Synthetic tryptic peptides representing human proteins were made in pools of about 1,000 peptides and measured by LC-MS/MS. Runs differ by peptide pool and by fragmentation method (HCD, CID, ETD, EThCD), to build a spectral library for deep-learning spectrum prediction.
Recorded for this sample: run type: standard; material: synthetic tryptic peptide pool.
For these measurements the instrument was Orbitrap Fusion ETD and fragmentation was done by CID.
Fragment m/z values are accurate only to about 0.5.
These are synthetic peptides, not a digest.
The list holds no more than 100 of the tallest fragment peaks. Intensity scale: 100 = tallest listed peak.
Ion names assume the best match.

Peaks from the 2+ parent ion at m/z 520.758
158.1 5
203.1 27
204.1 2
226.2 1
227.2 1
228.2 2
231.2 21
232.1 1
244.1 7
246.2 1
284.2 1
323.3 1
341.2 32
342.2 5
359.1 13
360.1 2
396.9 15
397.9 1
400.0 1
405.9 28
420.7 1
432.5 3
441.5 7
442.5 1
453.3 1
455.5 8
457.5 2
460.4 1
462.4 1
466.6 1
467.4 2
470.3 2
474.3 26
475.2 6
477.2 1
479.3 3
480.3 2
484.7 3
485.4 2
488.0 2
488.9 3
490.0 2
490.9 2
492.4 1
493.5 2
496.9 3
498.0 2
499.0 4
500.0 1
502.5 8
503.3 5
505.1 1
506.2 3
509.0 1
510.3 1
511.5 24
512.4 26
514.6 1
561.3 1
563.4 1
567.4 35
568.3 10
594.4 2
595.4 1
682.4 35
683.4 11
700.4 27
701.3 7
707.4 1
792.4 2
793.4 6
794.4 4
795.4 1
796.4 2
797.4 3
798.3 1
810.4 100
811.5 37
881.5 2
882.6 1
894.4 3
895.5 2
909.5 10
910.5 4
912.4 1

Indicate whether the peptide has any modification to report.
No, none to report.

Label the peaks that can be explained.
y2 at 244.1 | y3 at 341.2 | y4 at 470.3 | y5 at 567.4 | y6 at 682.4 | y7 at 810.4 | y7²⁺ at 405.9 | y8 at 909.5 | b2 at 231.2 | b3 at 359.1 | b4 at 474.3 | b6 at 700.4 | b7 at 797.4 | b8 at 894.4 | y7-H2O at 792.4 | y7-NH3 at 793.4 | y7-H2O²⁺ at 396.9 | a2 at 203.1 | b3 isotope at 360.1 | b4 isotope at 475.2 | y5 isotope at 568.3 | y6 isotope at 683.4 | b6 isotope at 701.3 | b7 isotope at 798.3 | y7 isotope at 811.5 | y8 isotope at 910.5

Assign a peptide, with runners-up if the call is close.
MVQDPEPPK
Confidence: 0.99
Other candidates: none

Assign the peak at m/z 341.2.
The peak at m/z 341.2 is assigned to y3, which represents the last 3 residues (PPK), charge 1+.

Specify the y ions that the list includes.
y2, y3, y4, y5, y6, y7 and y8.

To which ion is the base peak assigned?
m/z 810.4 is labelled y7, which refers to the last 7 residues (QDPEPPK), charge 1+.